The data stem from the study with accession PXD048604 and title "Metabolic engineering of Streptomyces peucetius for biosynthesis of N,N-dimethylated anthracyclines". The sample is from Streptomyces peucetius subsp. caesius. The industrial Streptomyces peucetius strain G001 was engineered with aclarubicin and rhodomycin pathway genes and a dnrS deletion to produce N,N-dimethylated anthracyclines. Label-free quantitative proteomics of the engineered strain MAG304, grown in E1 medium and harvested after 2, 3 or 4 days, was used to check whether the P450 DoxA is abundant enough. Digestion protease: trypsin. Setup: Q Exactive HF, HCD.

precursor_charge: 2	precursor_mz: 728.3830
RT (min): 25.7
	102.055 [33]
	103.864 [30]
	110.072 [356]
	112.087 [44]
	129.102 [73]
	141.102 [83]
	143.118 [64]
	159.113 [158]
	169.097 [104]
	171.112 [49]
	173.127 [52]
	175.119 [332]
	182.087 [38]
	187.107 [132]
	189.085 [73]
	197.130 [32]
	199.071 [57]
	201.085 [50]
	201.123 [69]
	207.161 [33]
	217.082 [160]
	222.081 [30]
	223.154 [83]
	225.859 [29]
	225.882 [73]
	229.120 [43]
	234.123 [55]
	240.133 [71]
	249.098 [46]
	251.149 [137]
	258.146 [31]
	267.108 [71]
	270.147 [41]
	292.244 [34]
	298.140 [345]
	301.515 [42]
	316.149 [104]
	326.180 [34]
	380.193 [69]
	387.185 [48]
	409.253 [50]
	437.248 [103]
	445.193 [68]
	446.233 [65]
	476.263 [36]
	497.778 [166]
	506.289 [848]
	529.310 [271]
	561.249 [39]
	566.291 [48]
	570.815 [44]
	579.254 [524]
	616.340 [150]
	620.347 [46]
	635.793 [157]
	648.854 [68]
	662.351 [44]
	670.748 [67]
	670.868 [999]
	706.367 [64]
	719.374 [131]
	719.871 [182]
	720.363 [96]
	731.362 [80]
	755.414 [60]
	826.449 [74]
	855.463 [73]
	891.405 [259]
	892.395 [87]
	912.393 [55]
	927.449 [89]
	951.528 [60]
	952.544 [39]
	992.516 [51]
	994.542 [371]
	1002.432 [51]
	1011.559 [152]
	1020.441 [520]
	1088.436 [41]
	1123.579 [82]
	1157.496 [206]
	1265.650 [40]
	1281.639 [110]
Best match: DTVEPAASRPSLGR, high
Mods: none | Formula: C60H102N20O22 | Calculated mass: 1454.7478 Da | Precursor error: +2.5 ppm | Precursor neutral mass: 1454.751 Da | Stretches of unproven order: P5-R9, P10-G13
Annotated peaks: 175.119 [y1 +R]; 529.310 [y5]; 1011.559 [y10]; 506.289 [y10^2+]; 570.815 [y11^2+ +E]; 620.347 [y12^2+ +V]; 670.868 [y13^2+ +T]; 217.082 [b2 +DT]; 316.149 [b3 +V]; 445.193 [b4 +E]; 927.449 [b9]; 1281.639 [b13]; 755.414 [y7-NH3]; 826.449 [y8-NH3]; 994.542 [y10-NH3]; 497.778 [y10-NH3^2+]; 1123.579 [y11-NH3]; 662.351 [y13-NH3^2+]; 199.071 [b2-H2O]; 298.140 [b3-H2O]; 189.085 [a2]; 719.374 [precursor-H2O^2+]; 719.871 [precursor-NH3^2+]; 141.102 [int(PA-CO)]; 143.118 [int(LG-CO)]; 169.097 [int(PA)]; 171.112 [int(LG)]; 173.127 [int(TV-CO)]; 201.123 [int(TV)]; 229.120 [int(VE)]; 240.133 [int(PAA)]; 258.146 [int(SLG)]; 102.055 [imm(E)]; 112.087 [imm(R-NH3)]
Probably co-isolated: SVLHEC[+57.0215]DAVAAER, 2+, precursor 728.85. Ions: 187.107 [b2]; 437.248 [b4]; 446.233 [y4]; 566.291 [b5]; 616.340 [y6]; 891.405 [y8]; 912.393 [b8]; 1020.441 [y9]; 1157.496 [y10]